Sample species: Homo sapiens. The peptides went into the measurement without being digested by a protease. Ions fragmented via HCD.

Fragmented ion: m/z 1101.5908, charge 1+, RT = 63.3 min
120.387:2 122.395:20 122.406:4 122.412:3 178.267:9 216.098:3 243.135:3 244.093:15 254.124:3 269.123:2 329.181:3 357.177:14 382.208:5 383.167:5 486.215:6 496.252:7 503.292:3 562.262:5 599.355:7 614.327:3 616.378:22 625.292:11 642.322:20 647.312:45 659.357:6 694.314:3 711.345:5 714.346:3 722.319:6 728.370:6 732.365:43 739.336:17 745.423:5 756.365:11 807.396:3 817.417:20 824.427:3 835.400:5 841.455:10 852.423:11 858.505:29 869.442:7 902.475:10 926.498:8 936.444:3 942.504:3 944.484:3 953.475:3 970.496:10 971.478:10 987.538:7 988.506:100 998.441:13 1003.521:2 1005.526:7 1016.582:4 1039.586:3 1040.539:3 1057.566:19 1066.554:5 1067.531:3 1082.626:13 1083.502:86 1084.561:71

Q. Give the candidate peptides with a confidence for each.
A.
* NELERNITI, 99%

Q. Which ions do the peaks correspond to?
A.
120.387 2 unassigned
122.395 20 unassigned
122.406 4 unassigned
122.412 3 unassigned
178.267 9 unassigned
216.098 3 a(2)
243.135 3 unassigned
244.093 15 b(2)
254.124 3 unassigned
269.123 2 unassigned
329.181 3 a(3)
357.177 14 b(3)
382.208 5 unassigned
383.167 5 unassigned
486.215 6 b(4)
496.252 7 unassigned
503.292 3 unassigned
562.262 5 unassigned
599.355 7 y(5)-NH3
614.327 3 a(5)
616.378 22 y(5)
625.292 11 b(5)-NH3
642.322 20 b(5)
647.312 45 unassigned
659.357 6 unassigned
694.314 3 unassigned
711.345 5 unassigned
714.346 3 unassigned
722.319 6 unassigned
728.370 6 a(6)
732.365 43 unassigned
739.336 17 b(6)-NH3
745.423 5 y(6)
756.365 11 b(6)
807.396 3 unassigned
817.417 20 unassigned
824.427 3 unassigned
835.400 5 unassigned
841.455 10 a(7)
852.423 11 b(7)-NH3
858.505 29 y(7)
869.442 7 b(7)
902.475 10 unassigned
926.498 8 unassigned
936.444 3 unassigned
942.504 3 a(8)
944.484 3 unassigned
953.475 3 b(8)-NH3
970.496 10 b(8)
971.478 10 unassigned
987.538 7 unassigned
988.506 100 unassigned
998.441 13 unassigned
1003.521 2 unassigned
1005.526 7 unassigned
1016.582 4 unassigned
1039.586 3 unassigned
1040.539 3 unassigned
1057.566 19 unassigned
1066.554 5 unassigned
1067.531 3 unassigned
1082.626 13 unassigned
1083.502 86 unassigned
1084.561 71 parent-NH3